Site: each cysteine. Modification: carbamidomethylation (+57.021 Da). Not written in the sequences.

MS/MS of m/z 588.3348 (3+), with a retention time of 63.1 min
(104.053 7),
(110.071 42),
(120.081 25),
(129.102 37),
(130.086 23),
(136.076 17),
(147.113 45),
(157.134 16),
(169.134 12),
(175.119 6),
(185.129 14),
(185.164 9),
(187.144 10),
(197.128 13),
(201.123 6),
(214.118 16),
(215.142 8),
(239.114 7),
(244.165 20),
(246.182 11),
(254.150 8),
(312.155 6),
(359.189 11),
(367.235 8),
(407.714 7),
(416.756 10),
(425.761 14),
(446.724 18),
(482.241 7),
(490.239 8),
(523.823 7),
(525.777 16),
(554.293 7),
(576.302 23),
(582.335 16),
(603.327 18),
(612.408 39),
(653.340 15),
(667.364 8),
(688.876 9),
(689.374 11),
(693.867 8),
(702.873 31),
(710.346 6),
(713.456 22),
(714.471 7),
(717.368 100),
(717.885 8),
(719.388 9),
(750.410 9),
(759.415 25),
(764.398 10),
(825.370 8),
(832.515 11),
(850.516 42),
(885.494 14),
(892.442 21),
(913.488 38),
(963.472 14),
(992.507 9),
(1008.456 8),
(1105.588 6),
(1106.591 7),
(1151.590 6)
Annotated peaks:
y1 +K 147.11
y2 +V 246.18
y6 612.41
y7 +T 713.46
y8 +H 850.52
y8 2+ 425.76
y10 2+ +PV 523.82
b4 490.24
b5 +L 603.33
b6 +N 717.37
b6 2+ 359.19
b7 2+ +P 407.71
b8 +V 913.49
b9 2+ +H 525.78
b10 +T 1151.59
b10 2+ 576.30
b12 2+ +PG 653.34
b13 2+ +V 702.87
b14 2+ +L 759.42
y1-H2O 129.10
y1-NH3 130.09
y8-H2O 2+ 416.76
b13-H2O 2+ 693.87
b14-H2O 2+ 750.41
a6 689.37
a8 885.49
precursor-H2O 3+ 582.34
internal-PV-CO 169.13
internal-PV 197.13
internal-HT 239.11
internal-PGV 254.15
internal-PGVL 367.24
Imm-H 110.07
Imm-F 120.08
Assignment: RFEGLNPVHTPGVLVK
Assignment confidence: high
PTMs: none
Precursor error: -3.6 ppm
Cleavages seen: 11 of 15

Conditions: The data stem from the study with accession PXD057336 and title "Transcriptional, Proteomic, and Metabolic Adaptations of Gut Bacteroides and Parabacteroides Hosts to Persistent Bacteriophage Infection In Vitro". Pellets and lyophilized supernatants were lysed in SDS/TEAB, reduced with DTT, alkylated with IAA and trypsin-digested on S-Trap columns. 1D nanoLC-MS/MS ran on a 75 cm C18 column with a 140 min gradient on an Orbitrap Exploris 480, top-15 DDA. enzyme=trypsin. Fragmentation: HCD; instrument: Orbitrap Exploris 480.